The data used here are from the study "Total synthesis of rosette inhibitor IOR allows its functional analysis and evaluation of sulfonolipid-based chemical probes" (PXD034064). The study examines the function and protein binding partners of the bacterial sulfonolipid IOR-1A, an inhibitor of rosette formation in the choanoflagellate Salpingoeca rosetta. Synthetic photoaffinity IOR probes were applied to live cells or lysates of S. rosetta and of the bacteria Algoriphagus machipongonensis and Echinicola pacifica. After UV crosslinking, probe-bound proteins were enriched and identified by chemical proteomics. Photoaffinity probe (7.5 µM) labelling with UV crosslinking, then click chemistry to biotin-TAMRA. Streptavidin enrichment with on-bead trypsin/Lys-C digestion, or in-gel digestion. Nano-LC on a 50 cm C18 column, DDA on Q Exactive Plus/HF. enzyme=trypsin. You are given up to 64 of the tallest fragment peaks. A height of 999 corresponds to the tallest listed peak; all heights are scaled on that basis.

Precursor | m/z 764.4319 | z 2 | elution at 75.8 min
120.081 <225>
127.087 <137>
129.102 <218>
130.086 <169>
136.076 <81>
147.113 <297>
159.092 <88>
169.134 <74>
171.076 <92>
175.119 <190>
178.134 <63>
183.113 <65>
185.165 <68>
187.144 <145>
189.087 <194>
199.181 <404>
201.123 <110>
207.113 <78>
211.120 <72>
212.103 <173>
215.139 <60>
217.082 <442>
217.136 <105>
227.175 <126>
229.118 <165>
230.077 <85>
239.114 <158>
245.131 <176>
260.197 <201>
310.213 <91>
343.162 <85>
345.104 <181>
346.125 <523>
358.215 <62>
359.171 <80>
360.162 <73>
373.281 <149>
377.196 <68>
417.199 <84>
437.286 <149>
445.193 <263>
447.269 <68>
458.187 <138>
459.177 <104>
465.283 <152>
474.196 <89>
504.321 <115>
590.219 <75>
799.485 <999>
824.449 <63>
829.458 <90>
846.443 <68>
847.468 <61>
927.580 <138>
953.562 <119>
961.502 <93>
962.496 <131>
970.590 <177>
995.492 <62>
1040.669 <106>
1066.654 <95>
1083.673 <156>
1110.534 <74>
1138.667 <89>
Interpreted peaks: 175.119: y1 +R, 377.196: y3 +AM, 799.485: y7, 970.590: y8 +K[Carbamyl], 1083.673: y9 +I, 217.082: b2 +SE, 346.125: b3 +E, 445.193: b4 +V, 953.562: y8-NH3, 1066.654: y9-NH3, 189.087: a2, 417.199: a4, 310.213: int(PVL)
Possible identities:
* SEEVIK[Carbamyl]PVLIAMR	90%
Mass error: +0.1 ppm; Backbone bonds with an ion: 7 of 12; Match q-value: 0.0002; From protein: non-specific serine/threonine protein kinase (PTSG_06380, F2UCR2); Residues: 384-396; Stretches of unproven order: S1-E2, P7-I10, A11-M12